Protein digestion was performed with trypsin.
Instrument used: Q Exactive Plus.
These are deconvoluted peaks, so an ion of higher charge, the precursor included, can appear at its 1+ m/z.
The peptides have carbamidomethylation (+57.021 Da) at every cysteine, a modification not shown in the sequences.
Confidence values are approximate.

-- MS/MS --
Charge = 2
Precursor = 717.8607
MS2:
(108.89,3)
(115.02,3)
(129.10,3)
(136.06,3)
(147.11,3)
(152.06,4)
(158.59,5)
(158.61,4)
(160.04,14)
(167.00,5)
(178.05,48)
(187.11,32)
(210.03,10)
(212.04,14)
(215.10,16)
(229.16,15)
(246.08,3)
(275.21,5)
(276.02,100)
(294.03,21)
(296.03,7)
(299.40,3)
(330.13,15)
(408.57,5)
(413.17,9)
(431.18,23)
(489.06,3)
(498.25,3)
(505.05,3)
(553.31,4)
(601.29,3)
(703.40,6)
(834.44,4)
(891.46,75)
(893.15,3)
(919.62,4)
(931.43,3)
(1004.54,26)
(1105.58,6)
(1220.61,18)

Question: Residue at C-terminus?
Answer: Lysine, written K.

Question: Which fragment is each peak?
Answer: {"y8": 891.46, "a2": 187.11, "y9": 1004.54, "b4": 431.18, "y11": 1220.61, "b2": 215.10, "b3": 330.13, "b4-H2O": 413.17, "y10": 1105.58, "y6": 703.40, "y2": 275.21, "y7": 834.44, "b6": 601.29, "y1-H2O": 129.10, "y1": 147.11}

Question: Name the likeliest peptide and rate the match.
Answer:
- DVDTLGMADIEKK - 99%

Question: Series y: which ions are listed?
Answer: y1, y2, y6, y7, y8, y9, y10 and y11.

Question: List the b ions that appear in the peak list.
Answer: b2, b3, b4 and b6.